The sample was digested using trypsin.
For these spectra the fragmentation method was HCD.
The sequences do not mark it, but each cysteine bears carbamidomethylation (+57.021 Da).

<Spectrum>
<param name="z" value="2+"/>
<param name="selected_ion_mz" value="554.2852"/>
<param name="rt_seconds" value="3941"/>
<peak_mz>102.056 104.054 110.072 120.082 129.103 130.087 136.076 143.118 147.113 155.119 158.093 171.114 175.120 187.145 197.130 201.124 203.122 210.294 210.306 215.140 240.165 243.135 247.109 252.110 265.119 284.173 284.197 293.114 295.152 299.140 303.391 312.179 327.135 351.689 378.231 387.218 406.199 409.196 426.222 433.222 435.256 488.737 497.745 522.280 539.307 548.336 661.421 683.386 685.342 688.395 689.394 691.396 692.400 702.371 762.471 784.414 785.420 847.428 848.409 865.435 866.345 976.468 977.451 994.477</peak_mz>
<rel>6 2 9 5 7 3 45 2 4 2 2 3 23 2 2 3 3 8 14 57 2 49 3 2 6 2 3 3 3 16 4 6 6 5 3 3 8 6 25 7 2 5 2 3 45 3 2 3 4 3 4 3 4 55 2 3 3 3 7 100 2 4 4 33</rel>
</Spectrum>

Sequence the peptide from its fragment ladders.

The precursor appears at m/z 554.2852 with charge 2+; its neutral mass is 1106.556 Da.

Beginning at water plus a proton (19.018), read the y ions from the C-terminus:
y1 175.120: +156.102 = R
y2 312.179: +137.059 = H
y3 426.222: +114.043 = N
y4 539.307: +113.085 = L/I
y5 702.371: +163.064 = Y
y6 865.435: +163.064 = Y
y7 994.477: +129.042 = E
From the last y ion to the intact peptide (MH+): 113.09 = L/I

b series, read from the N-terminus, beginning at a proton (1.007):
b2 243.135: +242.128 = perhaps E + L/I, or K + N (order unknown)
b3 406.199: +163.064 = Y

The spectrum matches IEYYINHR, whose calculated mass is 1106.551 Da. The ladders do not distinguish L from I.

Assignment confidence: very high, 99%
Fragment ions: 175.12 y1+, 312.18 y2+, 426.22 y3+, 539.31 y4+, 702.37 y5+, 351.69 y5++, 865.44 y6+, 433.22 y6++, 994.48 y7+, 497.75 y7++, 243.14 b2+, 406.20 b3+, 158.09 y1-NH3+, 295.15 y2-NH3+, 409.20 y3-NH3+, 522.28 y4-NH3+, 685.34 y5-NH3+, 848.41 y6-NH3+, 976.47 y7-H2O+, 977.45 y7-NH3+, 488.74 y7-H2O++, 215.14 a2+, 252.11 internal-NH, 265.12 internal-EY-CO, 293.11 internal-EY, 299.14 internal-YY-CO, 327.14 internal-YY, 102.06 E immonium, 110.07 H immonium, 136.08 Y immonium